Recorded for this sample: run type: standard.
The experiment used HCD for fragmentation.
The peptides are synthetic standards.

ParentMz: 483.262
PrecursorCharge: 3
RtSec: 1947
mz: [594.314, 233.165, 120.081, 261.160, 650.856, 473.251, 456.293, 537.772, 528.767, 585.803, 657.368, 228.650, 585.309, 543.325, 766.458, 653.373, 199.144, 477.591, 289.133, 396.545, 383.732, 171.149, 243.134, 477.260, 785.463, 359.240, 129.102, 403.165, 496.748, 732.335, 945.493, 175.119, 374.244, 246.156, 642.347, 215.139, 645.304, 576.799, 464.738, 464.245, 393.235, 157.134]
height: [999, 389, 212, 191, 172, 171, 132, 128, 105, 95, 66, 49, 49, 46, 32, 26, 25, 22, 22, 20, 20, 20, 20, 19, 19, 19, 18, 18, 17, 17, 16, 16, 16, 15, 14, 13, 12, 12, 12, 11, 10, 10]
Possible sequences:
* FLLEC[+57.0215]KNSPIAR	99%
Mods: carbamidomethylation on C5 | Monoisotopic mass: 1446.7653 Da | Explained intensity: 95% | Bonds covered: 11 of 11 | Precursor neutral mass: 1446.764 Da
Fragment assignments: 120.081: imm. F, 175.119: y1, 215.139: int. LE-CO, 228.650: y4^2+, 233.165: a2, 243.134: int. LE, 246.156: y2, 261.160: b2, 289.133: int. C[+57.0215]K, 359.240: y3, 374.244: b3, 393.235: y7^2+, 396.545: y10^3+, 403.165: int. LEC[+57.0215], 456.293: y4, 464.245: y8-H2O^2+, 464.738: y8-NH3^2+, 473.251: y8^2+, 477.260: prec-H2O^3+, 477.591: prec-NH3^3+, 496.748: b8^2+, 528.767: y9-H2O^2+, 537.772: y9^2+, 543.325: y5, 585.309: y10-H2O^2+, 585.803: y10-NH3^2+, 594.314: y10^2+, 642.347: y11-NH3^2+, 645.304: b5-H2O, 650.856: y11^2+, 657.368: y6, 785.463: y7, 945.493: y8